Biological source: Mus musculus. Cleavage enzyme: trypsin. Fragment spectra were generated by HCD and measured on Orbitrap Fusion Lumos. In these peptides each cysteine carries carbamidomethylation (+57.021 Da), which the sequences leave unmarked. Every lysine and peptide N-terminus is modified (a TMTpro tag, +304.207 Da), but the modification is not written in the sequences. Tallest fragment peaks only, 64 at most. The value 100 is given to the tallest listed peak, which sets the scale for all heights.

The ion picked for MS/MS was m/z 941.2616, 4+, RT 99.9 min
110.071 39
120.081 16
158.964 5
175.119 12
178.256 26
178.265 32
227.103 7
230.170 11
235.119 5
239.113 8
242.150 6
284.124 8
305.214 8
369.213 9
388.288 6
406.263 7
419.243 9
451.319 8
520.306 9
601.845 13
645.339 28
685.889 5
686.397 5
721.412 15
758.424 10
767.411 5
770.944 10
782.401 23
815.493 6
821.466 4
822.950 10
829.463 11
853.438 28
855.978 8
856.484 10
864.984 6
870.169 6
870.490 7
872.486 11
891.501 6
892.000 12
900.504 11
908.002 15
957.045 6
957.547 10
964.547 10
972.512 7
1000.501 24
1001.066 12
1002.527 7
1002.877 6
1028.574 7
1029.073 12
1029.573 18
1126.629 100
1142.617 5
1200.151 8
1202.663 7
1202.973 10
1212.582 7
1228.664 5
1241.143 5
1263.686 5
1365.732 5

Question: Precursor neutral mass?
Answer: Using (m/z − 1.00728) × 4, the mass is 3761.017 Da.

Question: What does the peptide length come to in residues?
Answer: Number of residues: 28.

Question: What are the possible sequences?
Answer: TNFDAFPDKVAIQLNDTHPSLAIPELMR
Confidence in the match: confident

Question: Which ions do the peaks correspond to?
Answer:
- imm(H), 110.071
- imm(F), 120.081
- y1, 175.119
- int. PE, 227.103
- int. HP, 235.119
- int. TH, 239.113
- int. IQ, 242.150
- tag ion, 305.214
- int. PSLA, 369.213
- b1, 406.263
- y3, 419.243
- b2, 520.306
- y5, 645.339
- y6, 758.424
- b4, 782.401
- int. PDKVA, 815.493
- b9²⁺, 822.950
- y7, 829.463
- b5, 853.438
- b10²⁺, 872.486
- b11²⁺, 908.002
- b12²⁺, 964.547
- a6, 972.512
- b6, 1000.501
- b13²⁺, 1028.574
- b13²⁺ isotope, 1029.073
- y9, 1029.573
- y10, 1126.629
- b8, 1212.582
- y11, 1263.686

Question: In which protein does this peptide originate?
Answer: Glycogen phosphorylase, muscle form (Pygm, Q9WUB3), residues 325 to 352; the same sequence is also encoded elsewhere (other genes: 1).